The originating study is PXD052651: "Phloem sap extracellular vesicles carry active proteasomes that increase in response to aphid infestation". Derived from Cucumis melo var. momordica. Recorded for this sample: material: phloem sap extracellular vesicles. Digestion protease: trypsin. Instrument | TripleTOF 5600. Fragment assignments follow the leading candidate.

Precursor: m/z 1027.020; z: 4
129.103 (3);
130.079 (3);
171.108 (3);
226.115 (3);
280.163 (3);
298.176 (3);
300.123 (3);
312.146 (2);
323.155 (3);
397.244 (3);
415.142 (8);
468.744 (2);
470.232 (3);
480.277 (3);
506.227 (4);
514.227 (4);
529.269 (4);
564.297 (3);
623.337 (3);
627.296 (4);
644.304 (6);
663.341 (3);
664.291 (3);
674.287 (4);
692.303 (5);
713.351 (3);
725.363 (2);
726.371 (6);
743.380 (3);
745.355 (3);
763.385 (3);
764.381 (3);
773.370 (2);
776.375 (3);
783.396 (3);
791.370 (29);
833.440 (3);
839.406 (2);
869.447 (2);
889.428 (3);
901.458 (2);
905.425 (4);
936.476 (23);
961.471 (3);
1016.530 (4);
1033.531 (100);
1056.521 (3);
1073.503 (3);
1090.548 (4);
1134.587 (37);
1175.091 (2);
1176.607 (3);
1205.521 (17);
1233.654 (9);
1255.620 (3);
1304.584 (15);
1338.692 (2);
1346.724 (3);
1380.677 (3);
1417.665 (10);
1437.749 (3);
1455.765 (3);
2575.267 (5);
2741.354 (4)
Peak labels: y1-H2O = 129.103 | PSL-H2O internal = 280.163 | PSL internal = 298.176 | PSLV internal = 397.244 | y9 2+ = 468.744 | b4 = 506.227 | y6 = 564.297 | PEPSLV internal = 623.337 | PDSDVI internal = 627.296 | PPQFSS internal = 644.304 | b5-H2O = 674.287 | b5 = 692.303 | y20 3+ = 726.371 | b6-H2O = 773.370 | b6 = 791.370 | y9 = 936.476 | y10 = 1033.531 | y11 = 1134.587 | b20 2+ = 1175.091 | b10 = 1205.521 | y12 = 1233.654 | b11 = 1304.584 | y13 = 1346.724 | b12 = 1417.665 | b22 = 2575.267 | b24-H2O = 2741.354
Best hit: FDDKWVPDSDVIVGILEEKYPEPSLVTPPQFSSVGSK 90%
Formula: C189H286N42O60 | Monoisotopic mass: 4104.0619 Da | Bonds covered: 15 of 36 | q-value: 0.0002 | Taxon: Cucumis melo